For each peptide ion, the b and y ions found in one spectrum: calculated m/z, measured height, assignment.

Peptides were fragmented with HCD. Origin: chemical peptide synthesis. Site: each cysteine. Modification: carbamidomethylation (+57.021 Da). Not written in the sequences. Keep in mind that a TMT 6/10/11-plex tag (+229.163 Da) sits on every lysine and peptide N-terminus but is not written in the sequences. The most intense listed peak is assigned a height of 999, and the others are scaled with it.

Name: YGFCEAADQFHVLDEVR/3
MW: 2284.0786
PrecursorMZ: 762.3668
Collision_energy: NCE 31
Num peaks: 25
175.119 300 y1
274.187 619 y2
393.234 110 b1
403.230 330 y3
434.238 559 y7 2+
507.772 90 y8 2+
518.257 110 y4
597.323 320 b3
631.341 929 y5
664.833 90 y11 2+
700.352 100 y12 2+
730.409 999 y6
757.354 470 b4
778.346 829 b11 2+
827.880 410 b12 2+
867.468 959 y7
886.397 470 b5
941.935 679 b14 2+
957.434 190 b6
1006.456 589 b15 2+
1014.537 450 y8
1028.471 310 b7
1143.498 619 b8
1271.556 559 b9
1418.625 539 b10

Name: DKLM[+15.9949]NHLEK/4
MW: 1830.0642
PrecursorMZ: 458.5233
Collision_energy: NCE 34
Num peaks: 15
309.705 50 y3 2+
345.197 50 b1
351.731 30 b2 2+
376.276 330 y1
378.234 120 y4 2+
405.230 160 b6 3+
408.273 60 b3 2+
442.925 50 b7 3+
481.791 90 b4 2+
485.939 40 b8 3+
496.299 10 y8 3+
505.318 999 y2
538.812 260 b5 2+
607.342 170 b6 2+
618.402 310 y3

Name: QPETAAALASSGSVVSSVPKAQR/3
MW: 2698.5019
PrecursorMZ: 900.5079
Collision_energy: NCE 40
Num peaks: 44
175.119 140 y1
303.178 30 y2
358.229 799 b1
374.215 50 y3
414.766 90 y5 2+
464.301 20 y6 2+
507.816 30 y7 2+
551.333 40 y8 2+
584.324 130 b3
600.867 80 y9 2+
650.401 30 y10 2+
685.372 190 b4
693.917 40 y11 2+
722.428 30 y12 2+
731.473 20 y4
756.409 360 b5
765.944 50 y13 2+
809.460 70 y14 2+
827.446 539 b6
828.525 480 y5
844.978 50 y15 2+
898.483 999 b7
927.594 110 y6
937.039 20 y17 2+
972.557 20 y18 2+
1011.567 310 b8
1014.626 180 y7
1058.600 20 y20 2+
1082.604 160 b9
1101.658 549 y8
1169.636 60 b10
1171.647 80 y22 2+
1200.726 450 y9
1256.668 20 b11
1263.202 20 b22 2+
1299.795 110 y10
1386.827 100 y11
1400.722 40 b13
1443.848 150 y12
1530.880 140 y13
1617.912 160 y14
1688.949 110 y15
1802.033 40 y16
1873.070 30 y17

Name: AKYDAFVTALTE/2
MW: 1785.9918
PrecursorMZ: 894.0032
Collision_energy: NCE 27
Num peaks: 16
249.108 70 y2
362.192 20 y3
534.277 20 y5
577.834 100 b6 2+
627.368 260 b7 2+
677.892 360 b8 2+
713.411 999 b9 2+
769.953 899 b10 2+
820.477 440 b11 2+
936.555 60 b4
1007.593 20 b5
1154.661 50 b6
1253.729 110 b7
1354.777 50 b8
1425.814 60 b9
1538.898 40 b10

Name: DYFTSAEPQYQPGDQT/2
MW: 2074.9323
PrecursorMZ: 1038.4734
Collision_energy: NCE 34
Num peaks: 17
248.124 60 y2
345.197 150 b1
363.151 20 y3
420.173 20 y4
508.260 130 b2
517.225 999 y5
645.284 20 y6
655.329 180 b3
756.377 140 b4
843.409 180 b5
914.446 260 b6
1033.458 20 y9
1043.488 729 b7
1140.541 20 b8
1268.600 90 b9
1431.663 60 b10
1559.722 60 b11